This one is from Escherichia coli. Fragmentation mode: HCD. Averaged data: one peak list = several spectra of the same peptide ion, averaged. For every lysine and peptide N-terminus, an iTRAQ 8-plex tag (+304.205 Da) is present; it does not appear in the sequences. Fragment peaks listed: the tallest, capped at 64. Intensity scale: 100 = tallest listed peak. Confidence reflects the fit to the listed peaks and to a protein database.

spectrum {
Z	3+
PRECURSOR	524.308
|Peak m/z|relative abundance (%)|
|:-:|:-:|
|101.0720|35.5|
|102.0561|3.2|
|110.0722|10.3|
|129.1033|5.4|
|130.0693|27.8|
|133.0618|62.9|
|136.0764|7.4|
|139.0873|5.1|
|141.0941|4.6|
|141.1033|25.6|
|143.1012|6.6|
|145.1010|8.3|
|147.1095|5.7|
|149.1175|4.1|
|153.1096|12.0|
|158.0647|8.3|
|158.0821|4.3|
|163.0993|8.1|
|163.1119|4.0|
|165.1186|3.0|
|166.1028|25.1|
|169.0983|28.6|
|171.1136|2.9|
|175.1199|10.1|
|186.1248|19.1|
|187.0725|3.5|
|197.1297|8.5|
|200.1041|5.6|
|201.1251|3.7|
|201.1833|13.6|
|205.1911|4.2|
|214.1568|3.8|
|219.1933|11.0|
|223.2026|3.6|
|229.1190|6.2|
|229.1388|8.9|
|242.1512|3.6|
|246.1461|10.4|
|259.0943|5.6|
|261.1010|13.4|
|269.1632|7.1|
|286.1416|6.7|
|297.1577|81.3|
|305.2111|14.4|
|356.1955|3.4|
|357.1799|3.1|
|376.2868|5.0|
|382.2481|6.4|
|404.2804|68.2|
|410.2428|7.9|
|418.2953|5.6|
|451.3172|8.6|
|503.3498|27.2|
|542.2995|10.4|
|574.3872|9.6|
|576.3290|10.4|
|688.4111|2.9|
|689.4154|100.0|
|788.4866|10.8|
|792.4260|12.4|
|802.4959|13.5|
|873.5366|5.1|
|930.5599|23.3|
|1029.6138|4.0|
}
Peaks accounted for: 101.0720 = Q immonium; 133.0618 = y1; 229.1190 = y2-NH3; 242.1512 = internal-IAG; 246.1461 = y2; 286.1416 = internal-VAD; 297.1577 = internal-PAQ; 305.2111 = cleaved tag; 356.1955 = y3-H2O; 357.1799 = y3-NH3; 376.2868 = a1; 404.2804 = b1; 410.2428 = internal-PAQI; 503.3498 = b2; 542.2995 = y5; 574.3872 = b3; 689.4154 = b4; 802.4959 = b5; 873.5366 = b6; 930.5599 = b7; 1029.6138 = b8
Possible identities:
1. VVADIAGVPAQIN, 99%
Mods: only the fixed ones
Chemical formula: C63[13C]7H119N18[15N]O21
Theoretical neutral mass: 1569.9033 Da
Bonds covered: 10 of 12
From protein: Small ribosomal subunit protein uS3 (rpsC, P0A7V3)
Position in protein: 90-102
Organism: Escherichia coli
Residues the ladder does not order: P9-Q11